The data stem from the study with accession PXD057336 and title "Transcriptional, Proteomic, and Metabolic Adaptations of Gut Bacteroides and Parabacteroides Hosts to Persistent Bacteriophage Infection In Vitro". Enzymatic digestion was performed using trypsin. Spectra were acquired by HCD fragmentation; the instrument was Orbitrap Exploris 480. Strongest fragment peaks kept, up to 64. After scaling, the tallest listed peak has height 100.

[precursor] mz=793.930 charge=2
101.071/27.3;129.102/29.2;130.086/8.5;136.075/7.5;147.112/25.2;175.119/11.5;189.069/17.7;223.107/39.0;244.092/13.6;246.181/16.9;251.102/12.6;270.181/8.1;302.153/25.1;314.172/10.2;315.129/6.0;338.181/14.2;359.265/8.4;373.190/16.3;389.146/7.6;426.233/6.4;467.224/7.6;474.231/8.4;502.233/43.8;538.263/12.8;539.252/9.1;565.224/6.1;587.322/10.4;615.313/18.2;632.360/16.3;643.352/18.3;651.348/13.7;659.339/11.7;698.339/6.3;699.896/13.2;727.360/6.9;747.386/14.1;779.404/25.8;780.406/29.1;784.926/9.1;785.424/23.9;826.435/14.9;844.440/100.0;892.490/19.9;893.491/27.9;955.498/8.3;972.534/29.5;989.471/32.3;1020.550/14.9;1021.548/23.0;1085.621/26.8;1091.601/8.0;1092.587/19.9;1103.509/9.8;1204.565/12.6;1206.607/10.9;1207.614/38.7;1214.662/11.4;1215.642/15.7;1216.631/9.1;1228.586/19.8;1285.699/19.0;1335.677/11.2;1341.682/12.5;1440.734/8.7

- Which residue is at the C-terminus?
  Lysine (K).

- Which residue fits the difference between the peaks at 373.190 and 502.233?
  Peak-to-peak difference 129.043; matches glutamate (E), residue mass 129.043.

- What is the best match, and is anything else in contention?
  GMIAEIKPN[Deamidated]GTDIVK
P(correct): 0.99

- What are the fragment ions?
  * 129.102 = y1-H2O
* 130.086 = y1-NH3
* 147.112 = y1
* 189.069 = b2
* 246.181 = y2
* 302.153 = b3
* 314.172 = int. IAE
* 359.265 = y3
* 373.190 = b4
* 502.233 = b5
* 587.322 = a6
* 615.313 = b6
* 632.360 = y6
* 643.352 = y12++
* 699.896 = y13++
* 747.386 = y7
* 784.926 = prec-H2O++
* 826.435 = y8-H2O
* 844.440 = y8
* 955.498 = b9
* 972.534 = y9
* 1085.621 = y10
* 1214.662 = y11
* 1228.586 = b12
* 1285.699 = y12
* 1341.682 = b13
* 1440.734 = b14